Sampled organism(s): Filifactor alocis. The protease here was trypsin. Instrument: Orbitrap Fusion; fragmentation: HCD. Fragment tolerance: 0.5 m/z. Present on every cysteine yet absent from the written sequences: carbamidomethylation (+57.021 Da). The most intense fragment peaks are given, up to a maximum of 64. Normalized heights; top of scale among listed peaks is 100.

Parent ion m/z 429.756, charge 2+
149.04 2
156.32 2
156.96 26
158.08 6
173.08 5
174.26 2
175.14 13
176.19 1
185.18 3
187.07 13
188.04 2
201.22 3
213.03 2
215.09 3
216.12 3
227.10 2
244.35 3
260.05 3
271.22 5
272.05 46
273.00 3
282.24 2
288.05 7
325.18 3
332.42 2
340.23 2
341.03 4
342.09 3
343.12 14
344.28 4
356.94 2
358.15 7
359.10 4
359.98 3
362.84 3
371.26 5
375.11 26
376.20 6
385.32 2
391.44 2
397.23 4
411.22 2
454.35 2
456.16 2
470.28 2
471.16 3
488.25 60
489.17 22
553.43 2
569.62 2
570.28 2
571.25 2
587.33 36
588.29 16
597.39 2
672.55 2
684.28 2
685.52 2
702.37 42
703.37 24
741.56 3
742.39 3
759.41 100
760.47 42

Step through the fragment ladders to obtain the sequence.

The precursor m/z of 429.756 at charge 2+ translates to a neutral mass of 857.497 Da.

y-ion series, C-terminus onward, starting at 19.018 (water plus a proton):
y1 175.14: +156.12 = R
y2 288.05: +112.91 = L/I
y3 375.11: +87.06 = S
y4 488.25: +113.14 = L/I
y5 587.33: +99.08 = V
y6 702.37: +115.04 = D
y7 759.41: +57.04 = G
Taking the last y ion from MH+ leaves 99.09 = V

b ladder from the N-terminus, baseline proton = 1.007:
b 156.96: +155.95 = possibly R, or G + V
b 272.05: +115.09 = D

The match is the peptide VGDVISLR. Its calculated mass is 857.497 Da. Telling L from I takes more than these masses.

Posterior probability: 0.99
Ions assigned: 759.41 y7, 488.25 y4, 272.05 b3, 702.37 y6, 760.47 y7 isotope, 587.33 y5, 156.96 b2, 375.11 y3, 703.37 y6 isotope, 489.17 y4 isotope, 588.29 y5 isotope, 175.14 y1, 288.05 y2, 358.15 y3-NH3, 376.20 y3 isotope, 271.22 y2-NH3, 471.16 y4-NH3, 570.28 y5-NH3